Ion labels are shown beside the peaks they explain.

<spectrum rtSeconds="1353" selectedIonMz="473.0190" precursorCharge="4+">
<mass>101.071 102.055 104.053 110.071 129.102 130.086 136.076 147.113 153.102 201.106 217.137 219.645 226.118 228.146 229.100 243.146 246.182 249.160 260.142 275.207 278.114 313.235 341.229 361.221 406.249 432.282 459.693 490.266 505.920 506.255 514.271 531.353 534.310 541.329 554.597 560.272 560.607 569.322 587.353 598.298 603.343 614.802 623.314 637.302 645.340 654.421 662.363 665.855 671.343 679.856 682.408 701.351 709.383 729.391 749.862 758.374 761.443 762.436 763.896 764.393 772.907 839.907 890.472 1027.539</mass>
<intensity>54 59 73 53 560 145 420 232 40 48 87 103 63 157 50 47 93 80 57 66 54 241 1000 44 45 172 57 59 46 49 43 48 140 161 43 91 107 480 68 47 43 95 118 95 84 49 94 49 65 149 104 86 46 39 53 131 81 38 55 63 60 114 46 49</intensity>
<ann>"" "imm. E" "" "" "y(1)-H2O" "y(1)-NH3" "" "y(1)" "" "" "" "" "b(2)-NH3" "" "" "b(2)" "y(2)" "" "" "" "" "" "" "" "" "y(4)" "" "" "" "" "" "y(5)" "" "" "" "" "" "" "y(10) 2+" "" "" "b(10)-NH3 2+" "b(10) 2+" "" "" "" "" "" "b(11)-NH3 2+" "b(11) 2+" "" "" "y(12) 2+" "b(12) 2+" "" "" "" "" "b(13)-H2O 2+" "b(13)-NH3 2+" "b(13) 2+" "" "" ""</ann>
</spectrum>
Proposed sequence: KNTKDEPRFELVSVVK - 99%
PTMs: none | Chemical formula: C84H141N23O26 | Calculated monoisotopic mass: 1888.0418 Da | Mass error: +2.7 ppm | Organism: Akkermansia muciniphila | Measured neutral mass: 1888.047 Da
Likely co-fragmented peptide: RAIPMIYNKMDHEVQGAMKK (5+), giving b(2) 228.146, y(2) 275.207, b(3) 341.229, y(3) 406.249, y(5) 534.310, b(5) 569.322, y(6) 662.363, b(6) 682.408, y(8) 890.472, y(9) 1027.539

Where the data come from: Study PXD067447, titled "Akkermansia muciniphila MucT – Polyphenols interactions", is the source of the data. Taxon: Akkermansia muciniphila ATCC BAA-835. Sample details: strain: MucT (ATCC BAA-835); material: cells; medium: basal medium; treatment: vehicle control; time: 21 h. Peptides were generated by digestion with trypsin. MS instrument: Orbitrap Exploris 480 | fragmentation: HCD.